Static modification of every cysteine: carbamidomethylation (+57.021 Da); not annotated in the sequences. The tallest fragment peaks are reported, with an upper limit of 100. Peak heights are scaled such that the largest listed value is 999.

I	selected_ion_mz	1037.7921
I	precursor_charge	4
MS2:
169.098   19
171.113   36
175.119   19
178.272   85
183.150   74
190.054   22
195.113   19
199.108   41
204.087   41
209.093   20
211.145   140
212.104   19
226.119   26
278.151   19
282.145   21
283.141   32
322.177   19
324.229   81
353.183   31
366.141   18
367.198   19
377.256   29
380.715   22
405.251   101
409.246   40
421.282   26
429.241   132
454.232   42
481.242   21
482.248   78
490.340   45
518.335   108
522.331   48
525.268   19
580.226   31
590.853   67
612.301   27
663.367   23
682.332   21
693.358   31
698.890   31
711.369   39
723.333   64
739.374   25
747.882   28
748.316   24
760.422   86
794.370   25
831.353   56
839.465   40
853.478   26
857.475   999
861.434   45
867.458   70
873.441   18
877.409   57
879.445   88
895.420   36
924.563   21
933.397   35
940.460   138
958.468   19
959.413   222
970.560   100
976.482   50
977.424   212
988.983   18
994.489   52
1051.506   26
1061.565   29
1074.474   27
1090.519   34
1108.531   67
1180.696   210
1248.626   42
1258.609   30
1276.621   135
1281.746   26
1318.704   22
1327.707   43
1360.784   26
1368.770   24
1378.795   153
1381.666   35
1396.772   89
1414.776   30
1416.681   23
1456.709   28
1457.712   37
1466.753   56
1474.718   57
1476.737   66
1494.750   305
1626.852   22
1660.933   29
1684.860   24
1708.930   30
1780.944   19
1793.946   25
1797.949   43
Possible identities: unidentified

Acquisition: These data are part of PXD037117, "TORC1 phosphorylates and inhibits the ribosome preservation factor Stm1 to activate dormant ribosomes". The study's record names Saccharomyces cerevisiae and Homo sapiens. Sample details: extract: phosphopeptides (Fe(III)-IMAC enrichment). The data come from Orbitrap Fusion Lumos.